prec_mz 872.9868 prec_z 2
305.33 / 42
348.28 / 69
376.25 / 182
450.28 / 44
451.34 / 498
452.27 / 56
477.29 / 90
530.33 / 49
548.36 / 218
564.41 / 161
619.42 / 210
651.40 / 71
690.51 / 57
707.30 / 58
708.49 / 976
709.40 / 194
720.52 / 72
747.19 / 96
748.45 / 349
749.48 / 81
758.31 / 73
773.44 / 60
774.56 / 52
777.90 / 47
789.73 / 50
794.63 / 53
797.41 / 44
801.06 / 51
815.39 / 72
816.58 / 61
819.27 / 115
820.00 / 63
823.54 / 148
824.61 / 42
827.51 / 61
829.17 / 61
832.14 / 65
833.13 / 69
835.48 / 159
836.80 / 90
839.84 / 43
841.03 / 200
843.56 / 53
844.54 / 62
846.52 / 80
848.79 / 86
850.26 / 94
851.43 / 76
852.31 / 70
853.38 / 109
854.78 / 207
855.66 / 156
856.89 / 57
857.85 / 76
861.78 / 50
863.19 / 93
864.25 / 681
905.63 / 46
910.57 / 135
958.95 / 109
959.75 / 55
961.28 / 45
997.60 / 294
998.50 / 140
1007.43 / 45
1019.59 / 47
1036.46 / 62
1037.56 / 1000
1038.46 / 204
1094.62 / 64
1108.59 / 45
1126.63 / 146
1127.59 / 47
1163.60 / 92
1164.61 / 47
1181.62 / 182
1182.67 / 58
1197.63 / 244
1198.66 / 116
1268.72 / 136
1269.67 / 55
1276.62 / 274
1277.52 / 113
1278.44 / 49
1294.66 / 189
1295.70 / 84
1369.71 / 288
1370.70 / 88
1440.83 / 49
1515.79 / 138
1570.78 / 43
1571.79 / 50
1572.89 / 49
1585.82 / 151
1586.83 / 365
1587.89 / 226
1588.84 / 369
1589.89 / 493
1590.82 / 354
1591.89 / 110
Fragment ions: 348.28: a1, 376.25: b1, 451.34: y1, 452.27: y1 13C, 477.29: b2, 530.33: b3-18, 548.36: b3, 564.41: y2, 619.42: b4, 651.40: y3, 690.51: y4-18, 708.49: y4, 709.40: y4 13C, 720.52: a5, 748.45: b5, 749.48: b5 13C, 823.54: y5, 824.61: y5 13C, 835.48: b6, 864.25: precursor-18^2+, 910.57: y6, 997.60: y7, 998.50: y7 13C, 1019.59: b8-18, 1037.56: b8, 1038.46: b8 13C, 1094.62: b9, 1108.59: y8-18, 1126.63: y8, 1127.59: y8 13C, 1163.60: b10-18, 1164.61: b10-18 13C, 1181.62: b10, 1182.67: b10 13C, 1197.63: y9, 1198.66: y9 13C, 1268.72: y10, 1269.67: y10 13C, 1276.62: b11-18, 1277.52: b11-18 13C, 1294.66: b11, 1295.70: b11 13C, 1369.71: y11, 1370.70: y11 13C
Proposed sequence: [TMTpro]-ATAAESSDGSIK[TMTpro] - 99%
PTMs: a TMTpro tag on the N-terminus and a TMTpro tag on K12 | Calculated monoisotopic mass: 1743.9500 Da | Precursor mass error: +5.2 ppm | Explained intensity: 60% | Bond coverage: 11 of 11 | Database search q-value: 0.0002 | Source protein: Kalirin (KALRN, O60229) | Residues: 2387-2398 | Order not shown by the fragments: none

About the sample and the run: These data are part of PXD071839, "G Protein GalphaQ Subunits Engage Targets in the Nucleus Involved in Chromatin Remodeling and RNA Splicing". Organism of origin: Homo sapiens. Experimental condition: strain: HEK293A; material: cells; extract: streptavidin pulldown of biotinylated proteins; multiplexed conditions: Galphaq(Q209L)-TurboID, Galphaq(wild type)-TurboID, TurboID-CaaX control. Digestion enzyme: trypsin. Instrument: Orbitrap Fusion, CID. The fragment scans are low resolution (about ±0.5 m/z).